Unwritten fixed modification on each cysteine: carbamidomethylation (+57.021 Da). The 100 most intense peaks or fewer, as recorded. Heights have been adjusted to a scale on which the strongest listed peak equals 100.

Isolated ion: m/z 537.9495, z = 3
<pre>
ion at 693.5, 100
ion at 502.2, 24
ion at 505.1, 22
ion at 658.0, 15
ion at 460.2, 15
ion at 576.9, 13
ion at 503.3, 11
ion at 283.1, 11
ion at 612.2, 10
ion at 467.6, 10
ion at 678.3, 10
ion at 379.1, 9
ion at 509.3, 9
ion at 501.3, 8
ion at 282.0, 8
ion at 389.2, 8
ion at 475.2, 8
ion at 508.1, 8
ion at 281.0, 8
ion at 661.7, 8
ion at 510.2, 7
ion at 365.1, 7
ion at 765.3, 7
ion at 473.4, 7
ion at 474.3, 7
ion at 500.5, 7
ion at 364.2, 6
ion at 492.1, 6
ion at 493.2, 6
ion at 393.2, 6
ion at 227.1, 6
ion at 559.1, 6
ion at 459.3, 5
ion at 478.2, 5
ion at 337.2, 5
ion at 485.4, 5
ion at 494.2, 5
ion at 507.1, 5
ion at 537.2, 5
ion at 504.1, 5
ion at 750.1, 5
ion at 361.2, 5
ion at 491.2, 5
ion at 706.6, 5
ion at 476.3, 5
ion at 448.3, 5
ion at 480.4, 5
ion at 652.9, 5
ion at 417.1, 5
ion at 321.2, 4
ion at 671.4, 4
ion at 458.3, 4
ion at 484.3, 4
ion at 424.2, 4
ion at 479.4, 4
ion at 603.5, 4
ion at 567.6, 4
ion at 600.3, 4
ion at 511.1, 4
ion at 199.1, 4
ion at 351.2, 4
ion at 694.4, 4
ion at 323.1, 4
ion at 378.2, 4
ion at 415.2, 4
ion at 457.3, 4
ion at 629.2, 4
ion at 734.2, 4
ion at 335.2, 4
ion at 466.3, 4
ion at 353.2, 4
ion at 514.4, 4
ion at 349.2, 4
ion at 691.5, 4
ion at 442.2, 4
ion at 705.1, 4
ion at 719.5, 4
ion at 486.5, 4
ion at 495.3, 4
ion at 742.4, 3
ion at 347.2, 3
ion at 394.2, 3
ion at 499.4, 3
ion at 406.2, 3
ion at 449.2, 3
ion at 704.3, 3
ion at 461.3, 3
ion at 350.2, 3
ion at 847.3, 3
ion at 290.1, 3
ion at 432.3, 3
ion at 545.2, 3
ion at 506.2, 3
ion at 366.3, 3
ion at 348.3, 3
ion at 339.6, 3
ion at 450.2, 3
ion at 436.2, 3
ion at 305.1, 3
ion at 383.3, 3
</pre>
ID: RFAQGSSLSFAAVDR
Assignment confidence: confident
Precursor mass error: +6.3 ppm
Bonds covered: 5 of 14
From protein: Inactive tyrosine-protein kinase 7 (PTK7, Q13308)
Residues whose order the peaks leave open: R1-L8, F10-A11, D14-R15
What each peak is: 290.1 [y2]; 347.2 [a3]; 389.2 [y3]; 460.2 [y4]; 461.3 [y4 M+1]; 467.6 [b9++]; 576.9 [b11++]; 612.2 [b12++]; 678.3 [y6]; 765.3 [y7]

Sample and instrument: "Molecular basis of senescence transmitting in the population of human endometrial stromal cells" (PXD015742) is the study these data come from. Sample: Homo sapiens. The study asks whether senescent human endometrial stromal cells transmit senescence to young cells through secreted factors. Conditioned media from young control cells and from H2O2-induced senescent cells were compared by shotgun secretome proteomics. Recorded for this sample: strain: endometrial stromal cells from menstrual blood; material: conditioned medium (secretome); treatment: sublethal H2O2 oxidative stress (senescent); time: 7 days after oxidative stress; medium: serum-free DMEM/F12, 16 h conditioning. Proteins were subjected to digestion with trypsin. The experiment used LTQ Orbitrap Velos as its mass spectrometer. The fragment scans are low resolution (about ±0.5 m/z).